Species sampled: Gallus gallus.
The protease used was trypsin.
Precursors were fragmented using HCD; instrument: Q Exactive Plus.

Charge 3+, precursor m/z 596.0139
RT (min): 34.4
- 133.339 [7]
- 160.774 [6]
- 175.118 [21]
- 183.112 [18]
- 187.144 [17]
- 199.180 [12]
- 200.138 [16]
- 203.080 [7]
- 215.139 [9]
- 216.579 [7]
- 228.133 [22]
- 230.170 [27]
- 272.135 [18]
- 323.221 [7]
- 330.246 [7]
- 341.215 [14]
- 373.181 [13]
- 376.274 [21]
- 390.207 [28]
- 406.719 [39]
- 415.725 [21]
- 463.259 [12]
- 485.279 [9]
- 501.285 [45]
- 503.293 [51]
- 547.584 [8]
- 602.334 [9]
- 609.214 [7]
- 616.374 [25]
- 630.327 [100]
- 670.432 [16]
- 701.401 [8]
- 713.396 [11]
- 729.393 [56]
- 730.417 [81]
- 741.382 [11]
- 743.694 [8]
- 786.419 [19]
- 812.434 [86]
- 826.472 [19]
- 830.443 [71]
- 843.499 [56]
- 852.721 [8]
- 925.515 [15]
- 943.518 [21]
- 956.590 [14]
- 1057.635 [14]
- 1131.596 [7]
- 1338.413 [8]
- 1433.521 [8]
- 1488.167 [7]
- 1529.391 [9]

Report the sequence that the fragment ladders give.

Charge 3+ and m/z 596.0139 put the neutral mass of the precursor at 1785.020 Da.

With water plus a proton (19.018) as the starting point, the y ladder from the C-terminus reads:
y1 175.118: +156.100 = R
y3 390.207: +215.089 = a gap that may be N + T, or Q + S (this step gives no order)
y4 503.293: +113.086 = L/I
y5 616.374: +113.081 = L/I
y6 730.417: +114.043 = N
y7 843.499: +113.082 = L/I
y8 956.590: +113.091 = L/I
y9 1057.635: +101.045 = T
The whole peptide (MH+) lies 728.39 above the last y ion, matching a stretch of undetermined residues

b ladder (N-terminus first), start = proton (1.007):
b? 501.285: +500.278 = a gap that may be D + R, after taking off the terminal +229.16 (this step gives no order)
b? 630.327: +129.042 = E
b? 729.393: +99.066 = V
b? 830.443: +101.050 = T
b? 943.518: +113.075 = L/I

These steps get as far as {500.278}EVTLLNLL{215.089}R, leaving the gaps open. Read L as L or I.

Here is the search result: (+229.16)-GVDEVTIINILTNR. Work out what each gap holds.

- (+229.16)-GVD: calculated 500.280, observed 500.278
- TN: calculated 215.091, observed 215.089
The peptide's calculated mass is 1785.020 Da.

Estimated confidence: secure, 99%
Explained peaks: b4 (630.327); b6-H2O (812.434); y6 (730.417); b6 (830.443); b5 (729.393); y7 (843.499); y4 (503.293); b3 (501.285); y3 (390.207); tag ion (230.170); y5 (616.374); IN internal (228.133); y1 (175.118); b7 (943.518); y7-NH3 (826.472); y2-NH3 (272.135); TI-CO internal (187.144); IN-CO internal (200.138); b7-H2O (925.515); IIN internal (341.215); y8 (956.590); y9 (1057.635); y3-NH3 (373.181); y6-NH3 (713.396); TI internal (215.139); a4 (602.334); y4-H2O (485.279); a5 (701.401)